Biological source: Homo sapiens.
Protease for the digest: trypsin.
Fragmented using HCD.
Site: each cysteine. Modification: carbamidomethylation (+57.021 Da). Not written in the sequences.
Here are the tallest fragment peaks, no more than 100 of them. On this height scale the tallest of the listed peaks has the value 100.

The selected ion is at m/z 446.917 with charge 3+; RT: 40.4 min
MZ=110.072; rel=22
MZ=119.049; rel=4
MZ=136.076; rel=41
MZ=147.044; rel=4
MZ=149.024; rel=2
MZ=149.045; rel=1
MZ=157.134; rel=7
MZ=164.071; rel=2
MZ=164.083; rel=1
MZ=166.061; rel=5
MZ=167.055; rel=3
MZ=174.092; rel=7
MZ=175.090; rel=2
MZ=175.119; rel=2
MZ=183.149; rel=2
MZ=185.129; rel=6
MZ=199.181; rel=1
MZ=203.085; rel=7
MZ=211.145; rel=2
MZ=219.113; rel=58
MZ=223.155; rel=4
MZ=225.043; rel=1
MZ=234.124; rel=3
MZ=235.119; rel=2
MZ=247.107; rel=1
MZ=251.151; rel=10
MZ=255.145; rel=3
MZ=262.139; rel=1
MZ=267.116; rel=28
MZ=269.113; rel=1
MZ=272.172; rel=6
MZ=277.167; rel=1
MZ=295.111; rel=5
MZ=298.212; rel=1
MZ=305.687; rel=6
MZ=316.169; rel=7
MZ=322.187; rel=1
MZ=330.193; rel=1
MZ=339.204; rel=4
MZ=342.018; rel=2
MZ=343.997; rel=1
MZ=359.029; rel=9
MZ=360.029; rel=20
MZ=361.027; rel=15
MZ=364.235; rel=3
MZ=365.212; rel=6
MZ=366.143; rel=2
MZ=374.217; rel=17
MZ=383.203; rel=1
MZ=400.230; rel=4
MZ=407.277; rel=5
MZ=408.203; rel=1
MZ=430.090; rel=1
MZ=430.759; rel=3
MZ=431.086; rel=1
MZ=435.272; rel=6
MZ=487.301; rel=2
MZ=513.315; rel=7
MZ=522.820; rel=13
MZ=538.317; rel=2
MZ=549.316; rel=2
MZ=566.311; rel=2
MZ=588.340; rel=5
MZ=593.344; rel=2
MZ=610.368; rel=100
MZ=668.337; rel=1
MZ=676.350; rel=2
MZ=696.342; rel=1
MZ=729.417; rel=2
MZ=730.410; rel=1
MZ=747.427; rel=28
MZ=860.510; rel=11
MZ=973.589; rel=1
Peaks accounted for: 175.12 (y1); 272.17 (y2); 400.23 (y3); 513.32 (y4); 610.37 (y5); 305.69 (y5^2); 747.43 (y6); 374.22 (y6^2); 860.51 (y7); 430.76 (y7^2); 973.59 (y8); 487.30 (y8^2); 522.82 (y9^2); 588.34 (y10^2); 295.11 (b2); 255.15 (y2-NH3); 383.20 (y3-NH3); 593.34 (y5-NH3); 267.12 (a2); 157.13 (int(AI-CO)); 175.09 (int(MA-CO)); 183.15 (int(PL-CO)); 185.13 (int(AI)); 203.09 (int(MA)); 211.15 (int(PL)); 223.16 (int(IH-CO)); 235.12 (int(HP)); 251.15 (int(IH)); 298.21 (int(AII)); 316.17 (int(MAI)); 339.20 (int(PLQ)); 364.24 (int(IIH)); 435.27 (int(AIIH)); 110.07 (Imm-H); 136.08 (Imm-Y)
Proposed peptide: YMAIIHPLQPR
Assignment confidence: 0.99
Backbone bonds with an ion: 10 of 10
Protein: Substance-P receptor (TACR1, P25103)
Species: Homo sapiens
Measured neutral mass: 1337.729 Da
Order taken from the database: none